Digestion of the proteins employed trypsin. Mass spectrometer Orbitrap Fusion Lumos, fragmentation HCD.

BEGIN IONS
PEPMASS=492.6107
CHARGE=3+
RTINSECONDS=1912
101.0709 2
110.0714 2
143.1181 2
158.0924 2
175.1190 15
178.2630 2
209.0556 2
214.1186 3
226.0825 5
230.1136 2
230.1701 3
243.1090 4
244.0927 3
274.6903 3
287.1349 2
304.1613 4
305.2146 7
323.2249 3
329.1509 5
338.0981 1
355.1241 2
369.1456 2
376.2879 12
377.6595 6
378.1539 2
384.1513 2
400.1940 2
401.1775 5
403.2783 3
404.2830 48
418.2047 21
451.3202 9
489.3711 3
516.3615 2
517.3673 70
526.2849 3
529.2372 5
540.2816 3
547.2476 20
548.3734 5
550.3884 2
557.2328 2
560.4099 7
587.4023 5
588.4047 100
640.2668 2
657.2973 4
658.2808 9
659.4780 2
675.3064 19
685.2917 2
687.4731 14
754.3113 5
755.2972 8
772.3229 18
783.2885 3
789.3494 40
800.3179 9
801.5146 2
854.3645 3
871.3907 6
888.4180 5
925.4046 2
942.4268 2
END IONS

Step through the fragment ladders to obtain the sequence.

The precursor ion at m/z 492.6107 carries charge 3+, so its neutral mass is 1474.810 Da.

y ladder as read from the C-terminus, with water plus a proton (19.018) as the base:
y1 175.1190: +156.1012 = R
y2 304.1613: +129.0423 = E
y3 418.2047: +114.0434 = N
y4 547.2476: +129.0429 = E
y5 675.3064: +128.0588 = Q
y6 789.3494: +114.0430 = N
y7 888.4180: +99.0686 = V
Between the last y ion and the whole peptide (MH+): 587.40 = an unresolved gap

b ladder, starting at 1.007 for a proton, read from the N-terminus:
b1 404.2830: +403.2757 = V with the terminal +304.21
b2 517.3673: +113.0843 = L/I
b3 588.4047: +71.0374 = A
b4 687.4731: +99.0684 = V
b5 801.5146: +114.0415 = N

Sequence matched: [TMTpro]-VLAVNQENER (theoretical mass 1474.806 Da). The ladders do not distinguish L from I.

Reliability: 0.99
Fragment ions: imm(Q) = 101.0709; y1-NH3 = 158.0924; y1 = 175.1190; internal VN = 214.1186; internal EN-H2O = 226.0825; internal NQ = 243.1090; internal EN = 244.0927; y2-NH3 = 287.1349; y2 = 304.1613; tag ion = 305.2146; y5-H2O^2 = 329.1509; a1 = 376.2879; y3-H2O = 400.1940; y3-NH3 = 401.1775; b1 = 404.2830; y3 = 418.2047; a2 = 489.3711; b2 = 517.3673; y4-H2O = 529.2372; y4 = 547.2476; a3 = 560.4099; b3 = 588.4047; y5-H2O = 657.2973; y5-NH3 = 658.2808; a4 = 659.4780; y5 = 675.3064; b4 = 687.4731; y6-NH3 = 772.3229; y6 = 789.3494; b5 = 801.5146; y7-NH3 = 871.3907; y7 = 888.4180; y8-NH3 = 942.4268